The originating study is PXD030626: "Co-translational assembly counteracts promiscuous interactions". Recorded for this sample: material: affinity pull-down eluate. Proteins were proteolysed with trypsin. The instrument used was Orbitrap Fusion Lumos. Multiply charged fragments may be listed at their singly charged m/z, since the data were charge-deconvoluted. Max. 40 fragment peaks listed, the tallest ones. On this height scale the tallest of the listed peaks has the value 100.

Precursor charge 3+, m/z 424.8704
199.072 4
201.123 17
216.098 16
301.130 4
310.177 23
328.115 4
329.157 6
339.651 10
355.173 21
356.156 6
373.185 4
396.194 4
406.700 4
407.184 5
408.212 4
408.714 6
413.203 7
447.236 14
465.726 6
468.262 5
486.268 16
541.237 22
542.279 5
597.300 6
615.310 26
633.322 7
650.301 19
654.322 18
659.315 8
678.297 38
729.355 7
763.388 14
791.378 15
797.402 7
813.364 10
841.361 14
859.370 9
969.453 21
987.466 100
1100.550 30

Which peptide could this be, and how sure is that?
GDIGDRPDHYK - 0.99

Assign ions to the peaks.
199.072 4 ?
201.123 17 ?
216.098 16 ?
301.130 4 ?
310.177 23 y2
328.115 4 ?
329.157 6 internal GDR
339.651 10 ?
355.173 21 ?
356.156 6 ?
373.185 4 ?
396.194 4 ?
406.700 4 ?
407.184 5 ?
408.212 4 y6(2+)
408.714 6 ?
413.203 7 ?
447.236 14 y3
465.726 6 y7(2+)
468.262 5 ?
486.268 16 ?
541.237 22 ?
542.279 5 ?
597.300 6 ?
615.310 26 ?
633.322 7 ?
650.301 19 ?
654.322 18 ?
659.315 8 y5
678.297 38 ?
729.355 7 ?
763.388 14 ?
791.378 15 ?
797.402 7 y6-18
813.364 10 ?
841.361 14 ?
859.370 9 ?
969.453 21 y8-18
987.466 100 y8
1100.550 30 y9